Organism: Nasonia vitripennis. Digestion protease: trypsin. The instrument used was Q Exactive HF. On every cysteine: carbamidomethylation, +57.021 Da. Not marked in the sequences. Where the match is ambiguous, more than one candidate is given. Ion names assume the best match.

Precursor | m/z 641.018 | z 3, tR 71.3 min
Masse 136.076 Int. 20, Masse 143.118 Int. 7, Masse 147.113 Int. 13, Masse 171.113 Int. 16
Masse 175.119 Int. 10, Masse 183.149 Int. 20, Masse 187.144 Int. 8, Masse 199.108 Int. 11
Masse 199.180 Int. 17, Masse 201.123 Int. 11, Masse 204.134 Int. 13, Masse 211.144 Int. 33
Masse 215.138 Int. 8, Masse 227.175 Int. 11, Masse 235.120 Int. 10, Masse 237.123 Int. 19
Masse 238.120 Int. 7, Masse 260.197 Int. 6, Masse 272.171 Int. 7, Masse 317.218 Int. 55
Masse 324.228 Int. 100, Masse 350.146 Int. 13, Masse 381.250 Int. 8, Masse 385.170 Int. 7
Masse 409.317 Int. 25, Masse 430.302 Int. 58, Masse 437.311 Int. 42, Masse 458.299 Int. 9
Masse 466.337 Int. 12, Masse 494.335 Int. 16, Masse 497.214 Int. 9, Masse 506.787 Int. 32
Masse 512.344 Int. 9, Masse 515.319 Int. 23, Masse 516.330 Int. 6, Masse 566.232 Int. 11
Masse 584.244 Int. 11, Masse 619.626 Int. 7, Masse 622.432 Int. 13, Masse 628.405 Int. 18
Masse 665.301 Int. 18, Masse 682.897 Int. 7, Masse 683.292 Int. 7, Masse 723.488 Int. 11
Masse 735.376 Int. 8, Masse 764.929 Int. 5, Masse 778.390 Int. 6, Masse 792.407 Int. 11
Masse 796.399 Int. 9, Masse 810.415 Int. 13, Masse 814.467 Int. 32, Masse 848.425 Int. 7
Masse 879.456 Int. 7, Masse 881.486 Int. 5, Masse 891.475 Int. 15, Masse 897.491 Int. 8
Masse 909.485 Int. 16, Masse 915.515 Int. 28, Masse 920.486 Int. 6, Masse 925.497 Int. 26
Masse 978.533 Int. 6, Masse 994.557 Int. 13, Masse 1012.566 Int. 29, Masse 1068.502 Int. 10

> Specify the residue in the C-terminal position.
It is lysine (K).

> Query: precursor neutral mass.
Applying (m/z − 1.00728) × 3 yields 1920.032 Da.

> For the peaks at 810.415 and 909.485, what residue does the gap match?
The separation is 99.070, consistent with valine (V) at residue mass 99.068.

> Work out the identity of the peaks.
y1 = 147.113 | y2 = 260.197 | y4 = 458.299 | y5 = 515.319 | y6 = 628.405 | y8 = 814.467 | y9 = 915.515 | y10 = 1012.566 | y10++ = 506.787 | b2 = 227.175 | b3 = 324.228 | b7 = 810.415 | b8 = 909.485 | y10-H2O = 994.557 | b7-H2O = 792.407 | b8-H2O = 891.475 | a2 = 199.180 | a8 = 881.486 | internal-PHD = 350.146 | internal-PTGE = 385.170 | internal-PHDF = 497.214 | internal-PHDFS = 584.244

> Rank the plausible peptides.
ILPHDFSVPTGELGPTLK (0.99)

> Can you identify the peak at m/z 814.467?
Peak at m/z 814.467, assigned y8: the last 8 residues (GELGPTLK), charge 1+.

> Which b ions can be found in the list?
b2, b3, b7 and b8.

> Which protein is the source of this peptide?
long-chain-fatty-acid--CoA ligase (100122465, A0A7M7H974), residues 679 to 696.

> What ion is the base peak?
Peak m/z 324.228 -> b3: the first 3 residues (ILP), charge 1+.